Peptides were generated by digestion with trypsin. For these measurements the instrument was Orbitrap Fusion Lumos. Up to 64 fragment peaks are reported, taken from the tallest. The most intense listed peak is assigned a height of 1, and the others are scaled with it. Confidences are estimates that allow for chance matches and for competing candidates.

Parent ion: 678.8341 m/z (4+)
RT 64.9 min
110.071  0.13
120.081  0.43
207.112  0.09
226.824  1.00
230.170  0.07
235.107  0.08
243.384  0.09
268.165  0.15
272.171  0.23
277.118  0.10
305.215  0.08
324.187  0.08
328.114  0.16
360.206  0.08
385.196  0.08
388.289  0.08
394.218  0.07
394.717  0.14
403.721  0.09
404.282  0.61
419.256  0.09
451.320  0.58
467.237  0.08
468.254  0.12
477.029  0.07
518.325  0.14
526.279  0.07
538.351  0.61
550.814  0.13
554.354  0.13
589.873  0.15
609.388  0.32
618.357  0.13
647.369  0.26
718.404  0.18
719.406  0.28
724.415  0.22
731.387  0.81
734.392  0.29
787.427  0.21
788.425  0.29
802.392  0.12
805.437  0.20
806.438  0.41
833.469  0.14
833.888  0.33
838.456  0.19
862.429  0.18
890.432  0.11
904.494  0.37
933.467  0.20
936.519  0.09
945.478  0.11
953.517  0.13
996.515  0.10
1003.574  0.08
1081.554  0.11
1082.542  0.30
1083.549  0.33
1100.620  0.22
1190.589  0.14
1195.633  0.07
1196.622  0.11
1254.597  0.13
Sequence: (tmtpro)-VPDDMAIAGFHGHDIGQVM(ox)EPR
Assignment confidence: high
Alternative assignments: none
Mass error: -1.8 ppm; Share of listed intensity explained: 28%; Bonds covered: 8 of 21; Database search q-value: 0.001; Precursor neutral mass: 2711.307 Da; Residues whose order the peaks leave open: P2-D4, A8-H11, G12-D14, I15-E20, P21-R22
Peak annotations:
731.387  b4
404.282  b1
120.081  imm. F
833.888  y15^2+
272.171  y2
933.467  b6
862.429  b5
328.114  int(PDD)
1190.589  y11-64
1254.597  y11
110.071  imm. H
890.432  y16^2+
945.478  y8
996.515  y9-64
305.215  tag ion
Likely also present: (tmtpro)-NVEASFELNDASK(tmtpro), charge 3, m/z 678.03; its peaks: y1 451.320, b2 518.325, y2 538.351, y3 609.388, b3 647.369, b4 718.404, y4 724.415, b5 805.437, y5 838.456, b7 1081.554